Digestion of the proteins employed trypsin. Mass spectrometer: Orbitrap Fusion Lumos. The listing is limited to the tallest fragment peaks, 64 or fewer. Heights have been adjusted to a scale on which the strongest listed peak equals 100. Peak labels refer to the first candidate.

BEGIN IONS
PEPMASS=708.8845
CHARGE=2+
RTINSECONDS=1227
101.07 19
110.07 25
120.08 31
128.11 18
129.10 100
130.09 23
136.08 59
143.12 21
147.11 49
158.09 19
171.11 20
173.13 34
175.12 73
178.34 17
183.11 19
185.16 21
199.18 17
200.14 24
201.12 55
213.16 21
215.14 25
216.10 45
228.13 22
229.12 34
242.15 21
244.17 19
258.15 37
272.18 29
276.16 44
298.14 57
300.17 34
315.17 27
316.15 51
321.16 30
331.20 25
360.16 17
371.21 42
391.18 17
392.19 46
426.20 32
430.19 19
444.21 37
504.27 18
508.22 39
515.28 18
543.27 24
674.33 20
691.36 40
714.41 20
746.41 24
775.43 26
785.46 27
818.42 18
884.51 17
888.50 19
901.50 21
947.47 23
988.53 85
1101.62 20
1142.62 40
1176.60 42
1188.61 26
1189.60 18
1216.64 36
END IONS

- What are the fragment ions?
  y1-H2O 129.10, y9 988.53, b3-H2O 298.14, b2 201.12, b3 316.15, y1 147.11, y11 1216.64, a2 173.13, y3 331.20, y1-NH3 130.09, y8 901.50, y10 1101.62, y2 244.17, imm(Q) 101.07, b2-H2O 183.11

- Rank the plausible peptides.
  VTDISEQLSLSPK
Conf.: confident
Apparently also in the isolation window: KLC(cam)QLATVLDEK, charge 2, m/z 709.39; its peaks: y2 276.16, y3 391.18, y8 888.50, b10 1142.62, y10 1176.60